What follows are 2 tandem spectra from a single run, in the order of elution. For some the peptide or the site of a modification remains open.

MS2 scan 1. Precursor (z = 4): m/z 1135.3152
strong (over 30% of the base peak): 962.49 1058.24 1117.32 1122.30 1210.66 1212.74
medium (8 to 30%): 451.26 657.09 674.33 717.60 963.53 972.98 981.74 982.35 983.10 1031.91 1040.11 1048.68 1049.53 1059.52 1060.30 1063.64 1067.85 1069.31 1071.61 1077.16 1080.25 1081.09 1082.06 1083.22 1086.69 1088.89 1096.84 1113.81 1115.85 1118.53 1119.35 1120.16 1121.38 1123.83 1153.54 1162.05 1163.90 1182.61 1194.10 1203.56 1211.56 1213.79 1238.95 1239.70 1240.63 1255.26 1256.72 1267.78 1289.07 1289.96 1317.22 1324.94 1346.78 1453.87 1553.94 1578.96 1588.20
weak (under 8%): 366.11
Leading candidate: [TMTpro]-FSGETSASALS[Phospho]PTSAAIVGGFTPSPSEAISPWTPSPTEK[TMTpro]
Match confidence: 0.55
Other contenders: [TMTpro]-FSGETSASALSPTS[Phospho]AAIVGGFTPSPSEAISPWTPSPTEK[TMTpro] (0.15); [TMTpro]-FSGETSASALSPT[Phospho]SAAIVGGFTPSPSEAISPWTPSPTEK[TMTpro] (0.05)
These differ only in where the modification sits.
Neutral mass: 4537.232 Da
Marked peaks, assuming the first: y1 (451.26); y10(2+) (717.60); y6 (962.49); y6+i (963.53); y17(2+) (1058.24); b19(2+) (1060.30); y7 (1063.64); b8 (1071.61); b20(2+) (1088.89); b21(2+) (1162.05); b22-98(2+) (1163.90); b22-18(2+) (1203.56); y20(2+) (1210.66); b22(2+) (1212.74); y21(2+) (1238.95); y22(2+) (1289.07); y9 (1346.78)

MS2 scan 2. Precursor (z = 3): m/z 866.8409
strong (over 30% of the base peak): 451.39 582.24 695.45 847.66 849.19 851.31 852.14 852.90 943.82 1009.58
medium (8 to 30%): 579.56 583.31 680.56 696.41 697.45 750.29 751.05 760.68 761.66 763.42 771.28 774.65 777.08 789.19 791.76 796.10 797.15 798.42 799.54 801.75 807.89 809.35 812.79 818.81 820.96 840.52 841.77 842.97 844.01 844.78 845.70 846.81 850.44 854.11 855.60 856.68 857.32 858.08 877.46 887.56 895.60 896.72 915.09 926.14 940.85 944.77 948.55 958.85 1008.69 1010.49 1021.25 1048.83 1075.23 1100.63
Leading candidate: [TMTpro]-ITVVGVGAVGMAC[Carbamidomethyl]AISILMK[TMTpro]
Match confidence: 0.90
PTMs: a TMTpro tag on the N-terminus, carbamidomethylation on C13 and a TMTpro tag on K20; Error: +1.6 ppm; Backbone bonds with an ion: 11 of 19; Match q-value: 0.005; Neutral mass: 2597.501 Da; Residues whose order the peaks leave open: I1-G5, V6-A8, M11-A12, S16-I17
Marked peaks: y1 (451.39); b10(2+) (579.56); y2 (582.24); y2+i (583.31); b12(2+) (680.56); y3 (695.45); y3+i (696.41); b13(2+) (760.68); b5 (774.65); b14(2+) (796.10); y12(2+) (799.54); b15(2+) (852.90); b6-18 (855.60); y5 (895.60); b17-18(2+) (943.82); y6 (1008.69); b18(2+) (1009.58); b9 (1100.63)

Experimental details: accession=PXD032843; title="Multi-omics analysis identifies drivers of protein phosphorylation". The sample was sourced from Mus musculus. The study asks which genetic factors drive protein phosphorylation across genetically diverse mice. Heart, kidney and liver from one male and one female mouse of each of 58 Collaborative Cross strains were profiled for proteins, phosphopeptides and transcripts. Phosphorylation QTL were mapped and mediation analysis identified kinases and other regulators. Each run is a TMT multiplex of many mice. Sample details: strain: Collaborative Cross strains (mixed in multiplex); material: kidney; treatment: fasted 6 hours; extract: Fe-NTA phosphopeptide enrichment; multiplexed samples: male and female mice of 58 Collaborative Cross strains plus pooled reference. Digestion enzyme: Lys-C. The technique used to fragment the peptides was CID. Fragment tolerance: 0.5 m/z.